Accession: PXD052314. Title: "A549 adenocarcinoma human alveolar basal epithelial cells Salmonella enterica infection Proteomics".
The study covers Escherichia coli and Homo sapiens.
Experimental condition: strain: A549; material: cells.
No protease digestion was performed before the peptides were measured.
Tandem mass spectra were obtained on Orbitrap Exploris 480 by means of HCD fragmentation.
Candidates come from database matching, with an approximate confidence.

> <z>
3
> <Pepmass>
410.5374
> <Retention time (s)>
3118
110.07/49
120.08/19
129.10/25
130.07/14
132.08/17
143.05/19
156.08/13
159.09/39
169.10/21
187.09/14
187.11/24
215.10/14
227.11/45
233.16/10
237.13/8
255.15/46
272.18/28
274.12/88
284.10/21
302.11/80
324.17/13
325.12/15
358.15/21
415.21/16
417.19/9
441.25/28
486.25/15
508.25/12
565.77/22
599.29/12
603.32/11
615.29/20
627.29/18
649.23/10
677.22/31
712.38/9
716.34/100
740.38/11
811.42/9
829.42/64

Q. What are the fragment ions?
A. 227.11 y2; 358.15 y3; 486.25 y4; 615.29 y5; 716.34 y6; 829.42 y7; 415.21 y7++; 508.25 y8++; 565.77 y9++; 215.10 b2; 811.42 y7-H2O; 187.11 a2; 274.12 int. DW-CO; 302.11 int. DW; 110.07 imm(H); 159.09 imm(W)

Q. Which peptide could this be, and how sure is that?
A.
1. VDWLTEKMHA	0.99

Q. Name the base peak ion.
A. mz=716.34; ion=y6; description=the last 6 residues (TEKMHA), charge 1+

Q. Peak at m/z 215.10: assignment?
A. Ion: b2. m/z: 215.10. Corresponds to the first 2 residues (VD), charge 1+.

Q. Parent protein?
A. Eukaryotic initiation factor 4A-I (EIF4A1, P60842, Homo sapiens), residues 285 to 294; the same sequence is also encoded elsewhere (other genes: 1).